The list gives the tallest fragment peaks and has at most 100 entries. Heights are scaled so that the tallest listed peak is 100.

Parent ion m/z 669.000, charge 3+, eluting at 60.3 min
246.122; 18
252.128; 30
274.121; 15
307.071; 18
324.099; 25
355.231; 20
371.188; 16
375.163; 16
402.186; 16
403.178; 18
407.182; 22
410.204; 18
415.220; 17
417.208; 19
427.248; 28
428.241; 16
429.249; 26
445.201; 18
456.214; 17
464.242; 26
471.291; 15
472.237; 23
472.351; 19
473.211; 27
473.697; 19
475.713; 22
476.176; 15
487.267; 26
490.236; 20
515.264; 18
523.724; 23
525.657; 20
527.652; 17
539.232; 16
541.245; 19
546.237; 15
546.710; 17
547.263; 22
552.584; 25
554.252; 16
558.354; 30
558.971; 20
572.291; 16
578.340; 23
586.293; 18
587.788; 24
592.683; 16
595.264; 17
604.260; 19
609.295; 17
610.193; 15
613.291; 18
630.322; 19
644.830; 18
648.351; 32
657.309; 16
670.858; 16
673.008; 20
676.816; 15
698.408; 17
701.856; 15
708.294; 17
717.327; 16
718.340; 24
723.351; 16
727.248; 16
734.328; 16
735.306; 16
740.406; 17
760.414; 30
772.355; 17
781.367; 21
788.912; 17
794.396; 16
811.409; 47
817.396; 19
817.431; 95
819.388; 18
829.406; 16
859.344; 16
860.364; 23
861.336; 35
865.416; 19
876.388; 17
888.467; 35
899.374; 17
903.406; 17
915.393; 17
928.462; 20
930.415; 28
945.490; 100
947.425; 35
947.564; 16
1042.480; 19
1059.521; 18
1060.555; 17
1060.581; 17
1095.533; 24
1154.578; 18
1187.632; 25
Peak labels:
a2	246.122
b2	274.121
internal IGAI	355.231
internal ELGA	371.188
b4	402.186
y4-NH3	428.241
y10-H2O++	464.242
a5	487.267
b5	515.264
y5	558.354
b6	586.293
y13++	644.830
y14-NH3++	701.856
b7	717.327
y7	760.414
y8	817.431
y17-NH3++	829.406
y9	888.467
y10-NH3	928.462
y10	945.490
b9	947.425
b10-H2O	1042.480
y12	1187.632
Likeliest peptide: C[Carbamidomethyl]IGAIAMTELGAGSDLQGIK
Chance of being right: 99%
Modifications: carbamidomethylation on C1 | Chemical formula: C84H145N23O29S2 | Explained intensity: 30% | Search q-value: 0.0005

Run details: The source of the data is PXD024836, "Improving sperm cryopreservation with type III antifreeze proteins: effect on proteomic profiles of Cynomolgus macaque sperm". Conditions of this sample: organism: Macaca fascicularis; material: sperm. Protein cleavage by trypsin. Instrument used: timsTOF Pro.